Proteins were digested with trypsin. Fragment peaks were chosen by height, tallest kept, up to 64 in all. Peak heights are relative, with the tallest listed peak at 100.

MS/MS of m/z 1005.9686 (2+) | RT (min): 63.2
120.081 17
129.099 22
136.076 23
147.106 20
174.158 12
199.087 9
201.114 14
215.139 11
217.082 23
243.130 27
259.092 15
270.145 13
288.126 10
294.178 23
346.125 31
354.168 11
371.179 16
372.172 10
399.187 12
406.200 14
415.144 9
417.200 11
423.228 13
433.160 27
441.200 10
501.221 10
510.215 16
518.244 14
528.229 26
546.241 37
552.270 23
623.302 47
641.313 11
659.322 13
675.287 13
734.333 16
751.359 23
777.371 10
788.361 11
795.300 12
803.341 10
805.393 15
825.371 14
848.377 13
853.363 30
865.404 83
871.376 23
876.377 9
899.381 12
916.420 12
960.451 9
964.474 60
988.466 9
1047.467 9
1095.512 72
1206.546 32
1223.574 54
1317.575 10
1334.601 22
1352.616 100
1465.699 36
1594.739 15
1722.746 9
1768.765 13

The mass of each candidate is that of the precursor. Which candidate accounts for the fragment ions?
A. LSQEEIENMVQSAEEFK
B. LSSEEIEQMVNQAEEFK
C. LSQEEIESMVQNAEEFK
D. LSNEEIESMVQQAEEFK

Choice B, LSSEEIEQMVNQAEEFK. Matching the b and y ions to the spectrum gives 5 for A, 18 for B, 10 for C and 5 for D.

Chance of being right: 0.99
Peaks accounted for:
120.081  F immonium
217.082  internal-SE
259.092  internal-EE
270.145  b(3)-H2O
294.178  y(2)
346.125  internal-SEE
399.187  b(4)-H2O
406.200  y(3)-NH3
417.200  b(4)
423.228  y(3)
433.160  internal-SSEE
501.221  internal-EEIE
518.244  a(5)
528.229  b(5)-H2O
546.241  b(5)
552.270  y(4)
623.302  y(5)
641.313  b(6)-H2O
659.322  b(6)
734.333  y(6)-NH3
751.359  y(6)
788.361  b(7)
848.377  y(7)-NH3
865.404  y(7)
916.420  b(8)
964.474  y(8)
1047.467  b(9)
1095.512  y(9)
1206.546  y(10)-NH3
1223.574  y(10)
1334.601  y(11)-H2O
1352.616  y(11)
1465.699  y(12)
1594.739  y(13)